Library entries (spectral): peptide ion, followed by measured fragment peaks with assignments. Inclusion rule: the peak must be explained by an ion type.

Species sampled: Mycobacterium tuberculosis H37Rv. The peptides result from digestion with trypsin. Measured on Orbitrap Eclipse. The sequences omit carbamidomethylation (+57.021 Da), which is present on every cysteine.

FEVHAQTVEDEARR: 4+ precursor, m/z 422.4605
[
110.071 [65] [imm. H]
120.081 [100] [imm. F]
158.092 [4] [y(1)-NH3]
173.129 [6] [internal-TV-CO]
175.119 [25] [y(1)]
181.108 [6] [internal-HA-CO]
183.113 [3] [internal-TV-H2O]
200.103 [3] [internal-AQ]
201.124 [12] [internal-TV]
201.632 [12] [y(3)(2+)]
209.103 [9] [internal-HA]
209.140 [3] [internal-VH-CO]
237.135 [9] [internal-VH]
249.124 [14] [a(2)]
266.154 [24] [y(4)(2+)]
277.121 [3] [b(2)]
323.669 [12] [y(5)(2+)]
348.168 [12] [internal-EVH-H2O]
366.178 [7] [internal-EVH]
388.189 [9] [y(6)(2+)]
437.725 [6] [y(7)(2+)]
437.887 [39] [y(11)(3+)]
488.249 [18] [y(8)(2+)]
514.272 [5] [y(4)-NH3]
531.303 [7] [y(4)]
543.272 [5] [y(9)-H2O(2+)]
543.766 [15] [y(9)-NH3(2+)]
552.279 [16] [y(9)(2+)]
578.790 [5] [y(10)-H2O(2+)]
587.797 [61] [y(10)(2+)]
629.303 [5] [y(5)-NH3]
646.332 [4] [y(5)]
647.320 [3] [y(11)-H2O(2+)]
656.327 [12] [y(11)(2+)]
758.346 [10] [y(6)-NH3]
958.468 [3] [y(8)-NH3]
]
Match probability: 0.99